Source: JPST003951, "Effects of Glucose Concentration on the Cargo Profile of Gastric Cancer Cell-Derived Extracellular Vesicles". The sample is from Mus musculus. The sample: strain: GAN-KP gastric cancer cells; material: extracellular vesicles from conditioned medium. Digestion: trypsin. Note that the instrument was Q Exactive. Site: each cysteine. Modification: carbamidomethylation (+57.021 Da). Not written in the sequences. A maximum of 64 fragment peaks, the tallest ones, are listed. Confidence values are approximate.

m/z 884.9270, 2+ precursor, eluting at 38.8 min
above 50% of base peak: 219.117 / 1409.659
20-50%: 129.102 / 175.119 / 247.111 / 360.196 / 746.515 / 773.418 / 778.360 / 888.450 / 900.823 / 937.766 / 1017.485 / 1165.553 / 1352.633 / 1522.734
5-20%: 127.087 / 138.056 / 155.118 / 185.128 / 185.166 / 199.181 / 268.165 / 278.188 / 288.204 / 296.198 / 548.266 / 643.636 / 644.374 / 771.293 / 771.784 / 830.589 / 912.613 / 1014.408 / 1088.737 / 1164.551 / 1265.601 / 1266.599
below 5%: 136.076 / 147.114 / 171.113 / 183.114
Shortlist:
1. M(ox)VLGSTFEDEQEVIR - 99%
Chemical formula: C75H121N19O28S
Calculated mass: 1767.8349 Da
Error: +2.6 ppm
Matched intensity: 68%
Backbone bonds with an ion: 11 of 14
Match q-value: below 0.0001
Stretches of unproven order: M1-V2, Q11-V13
Explained peaks:
y1 +R: 175.119
y2 +I: 288.204
y5 +QEV: 644.374
y6 +E: 773.418
y7 +D: 888.450
y8 +E: 1017.485
y9 +F: 1164.551
y10 +T: 1265.601
y11 +S: 1352.633
y12 +G: 1409.659
y13 +L: 1522.734
b2 +M(ox)V: 247.111
b3 +L: 360.196
b2-CH4SO: 183.114
b3-CH4SO: 296.198
a2: 219.117
internal LG: 171.113
y9 M+1: 1165.553
y10 M+1: 1266.599